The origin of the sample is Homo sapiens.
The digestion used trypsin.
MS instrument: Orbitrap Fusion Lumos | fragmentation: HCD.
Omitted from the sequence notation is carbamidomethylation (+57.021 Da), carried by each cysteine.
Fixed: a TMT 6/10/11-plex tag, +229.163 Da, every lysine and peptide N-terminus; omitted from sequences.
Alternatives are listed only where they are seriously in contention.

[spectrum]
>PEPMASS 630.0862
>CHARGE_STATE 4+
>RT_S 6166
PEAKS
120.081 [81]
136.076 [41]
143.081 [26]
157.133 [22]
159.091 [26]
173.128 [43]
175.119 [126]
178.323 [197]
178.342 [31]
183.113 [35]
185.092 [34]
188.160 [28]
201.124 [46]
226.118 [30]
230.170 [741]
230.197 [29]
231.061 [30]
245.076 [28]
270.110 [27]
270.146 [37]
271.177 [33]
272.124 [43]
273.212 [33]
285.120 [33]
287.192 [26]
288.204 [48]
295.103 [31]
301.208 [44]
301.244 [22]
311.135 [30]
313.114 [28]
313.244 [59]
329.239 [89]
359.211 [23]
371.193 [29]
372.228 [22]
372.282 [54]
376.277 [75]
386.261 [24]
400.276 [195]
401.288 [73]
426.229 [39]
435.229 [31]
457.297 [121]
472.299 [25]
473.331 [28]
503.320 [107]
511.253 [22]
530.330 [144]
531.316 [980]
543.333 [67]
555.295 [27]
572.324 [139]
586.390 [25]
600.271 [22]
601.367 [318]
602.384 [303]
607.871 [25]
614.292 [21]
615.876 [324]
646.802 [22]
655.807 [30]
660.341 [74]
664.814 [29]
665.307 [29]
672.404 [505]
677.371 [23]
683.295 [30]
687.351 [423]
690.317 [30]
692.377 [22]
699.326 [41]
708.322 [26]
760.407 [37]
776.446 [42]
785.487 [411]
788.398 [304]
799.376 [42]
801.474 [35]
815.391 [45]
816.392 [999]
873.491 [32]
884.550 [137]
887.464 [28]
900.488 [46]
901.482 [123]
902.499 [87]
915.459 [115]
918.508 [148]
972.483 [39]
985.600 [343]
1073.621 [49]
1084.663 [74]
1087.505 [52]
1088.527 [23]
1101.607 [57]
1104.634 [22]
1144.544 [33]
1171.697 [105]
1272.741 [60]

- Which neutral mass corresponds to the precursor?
  (m/z − 1.00728) × 4 = 2516.316 Da.

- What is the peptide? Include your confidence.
    VQDDEVGDGTTSVTVLAAELLR, 0.99

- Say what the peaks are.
  143.081 [internal AA] | 173.128 [internal VT-28] | 175.119 [y1] | 183.113 [internal VT-18] | 201.124 [internal VT] | 230.170 [whole tag] | 231.061 [internal DD] | 245.076 [internal DE] | 271.177 [y2-17] | 272.124 [internal VGD] | 288.204 [y2] | 301.244 [a1] | 329.239 [b1] | 401.288 [y3] | 457.297 [b2] | 530.330 [y4] | 555.295 [b3-17] | 572.324 [b3] | 601.367 [y5] | 672.404 [y6] | 687.351 [b4] | 785.487 [y7] | 788.398 [a5] | 799.376 [b5-17] | 816.392 [b5] | 884.550 [y8] | 887.464 [a6] | 915.459 [b6] | 972.483 [b7] | 985.600 [y9] | 1084.663 [y10] | 1087.505 [b8] | 1144.544 [b9] | 1171.697 [y11] | 1272.741 [y12]

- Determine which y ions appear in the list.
  y1, y2, y3, y4, y5, y6, y7, y8, y9, y10, y11 and y12.

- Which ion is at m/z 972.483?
  The peak at m/z 972.483 belongs to b7, i.e. the first 7 residues (VQDDEVG), charge 1+.

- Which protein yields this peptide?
  T-complex protein 1 subunit beta (CCT2, P78371), residues 90 to 111.